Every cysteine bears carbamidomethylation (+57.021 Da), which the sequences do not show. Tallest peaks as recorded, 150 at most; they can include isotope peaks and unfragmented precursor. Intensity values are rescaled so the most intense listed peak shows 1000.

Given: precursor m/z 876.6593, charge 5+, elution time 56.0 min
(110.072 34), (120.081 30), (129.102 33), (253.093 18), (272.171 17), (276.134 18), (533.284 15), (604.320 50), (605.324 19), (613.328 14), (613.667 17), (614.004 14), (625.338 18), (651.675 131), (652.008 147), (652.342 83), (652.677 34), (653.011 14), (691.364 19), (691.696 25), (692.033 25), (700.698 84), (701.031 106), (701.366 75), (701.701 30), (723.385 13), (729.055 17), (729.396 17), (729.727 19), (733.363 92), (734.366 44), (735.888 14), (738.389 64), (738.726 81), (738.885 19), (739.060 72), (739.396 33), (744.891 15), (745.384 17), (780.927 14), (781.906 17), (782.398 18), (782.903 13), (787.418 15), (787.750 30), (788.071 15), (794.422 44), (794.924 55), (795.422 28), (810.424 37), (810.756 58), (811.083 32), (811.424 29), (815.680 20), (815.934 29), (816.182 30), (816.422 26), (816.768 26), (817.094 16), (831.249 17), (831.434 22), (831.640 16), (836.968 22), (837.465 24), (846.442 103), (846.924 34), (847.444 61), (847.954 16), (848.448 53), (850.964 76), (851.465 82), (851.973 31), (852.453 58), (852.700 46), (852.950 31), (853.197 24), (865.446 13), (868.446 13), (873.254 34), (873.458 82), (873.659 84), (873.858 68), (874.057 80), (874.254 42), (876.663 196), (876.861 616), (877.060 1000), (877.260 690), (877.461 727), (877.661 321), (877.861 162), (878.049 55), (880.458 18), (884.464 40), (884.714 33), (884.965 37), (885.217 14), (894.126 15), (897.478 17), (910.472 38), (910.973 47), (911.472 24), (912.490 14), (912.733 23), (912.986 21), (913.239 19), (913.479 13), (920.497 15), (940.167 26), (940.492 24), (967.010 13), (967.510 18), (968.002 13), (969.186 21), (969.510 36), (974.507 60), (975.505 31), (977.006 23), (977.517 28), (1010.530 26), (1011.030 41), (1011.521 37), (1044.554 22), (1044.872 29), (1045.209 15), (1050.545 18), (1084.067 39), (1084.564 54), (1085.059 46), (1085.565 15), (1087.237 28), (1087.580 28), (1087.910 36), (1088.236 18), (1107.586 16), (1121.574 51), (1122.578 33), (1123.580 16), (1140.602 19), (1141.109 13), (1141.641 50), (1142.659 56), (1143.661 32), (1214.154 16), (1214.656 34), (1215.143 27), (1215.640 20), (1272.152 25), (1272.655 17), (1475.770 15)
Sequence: VERRFHFSQSLTVIHDFLFSLKESPEKFQIEANFPR (99%)
Elemental formula: C203H304N54O55; Monoisotopic mass: 4378.2651 Da; Precursor mass error: -1.1 ppm; Matched intensity: 63%; Cleavages seen: 21 of 35; Protein: FAS-associated factor 2 (FAF2, Q96CS3); Residues: 374-409; Neutral mass: 4378.260 Da
Assigned peaks: precursor^5 2nd isotope (877.060), precursor^5 3rd isotope (877.260), precursor^5 isotope (876.861), precursor^5 (876.663), b16+++ isotope (652.008), b16+++ (651.675), b17+++ isotope (701.031), y7+ (846.442), y6+ (733.363), b17+++ (700.698), precursor-NH3^5 2nd isotope (873.659), b16+++ 2nd isotope (652.342), precursor-NH3^5 isotope (873.458), b14++ isotope (851.465), b14++ (850.964), b17+++ 2nd isotope (701.366), precursor-NH3^5 3rd isotope (873.858), y12++ (738.389), y7+ isotope (847.444), y8+ (974.507), b13++ isotope (794.924), y18++ isotope (1084.564), y7+ 2nd isotope (848.448), y9+ (1121.574), y5+ (604.320), b15-NH3++ (910.973), y18++ 2nd isotope (1085.059), y6+ isotope (734.366), b13++ (794.422), y17++ isotope (1011.030), y18++ (1084.067), y15++ (910.472), y20++ isotope (1214.656), precursor-NH3^5 (873.254), b16+++ 3rd isotope (652.677), imm H (110.072), y9+ isotope (1122.578), b14++ 2nd isotope (851.973), y8+ isotope (975.505), b19+++ isotope (787.750), b17+++ 3rd isotope (701.701), imm F (120.081), b13++ 2nd isotope (795.422), b16++ isotope (977.517), b20-H2O++ (1215.143), b20+++ (816.422), y17++ (1010.530), b21-NH3++ (1272.152), b15-NH3++ isotope (911.472), b16++ (977.006), b20-H2O++ isotope (1215.640), y19++ (1140.602), y12++ isotope (738.885), y5+ isotope (605.324), b17++ (1050.545), y16++ isotope (967.510), y10++ (625.338), int. HD (253.093), int. FQ (276.134), y13++ (781.906), y2+ (272.171), b21-NH3++ isotope (1272.655), b15+++ isotope (613.667), y28+++ (1107.586), y9+ 2nd isotope (1123.580), y20++ (1214.154), y4+ (533.284), b12++ (744.891), y18++ 3rd isotope (1085.565), b19+++ (787.418), y12+ (1475.770), b15+++ 2nd isotope (614.004), b12-H2O++ (735.888), b15+++ (613.328), y16++ (967.010), y19++ isotope (1141.109)

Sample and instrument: The sample originates from Homo sapiens. Protease used: trypsin. Fragmentation was carried out by HCD.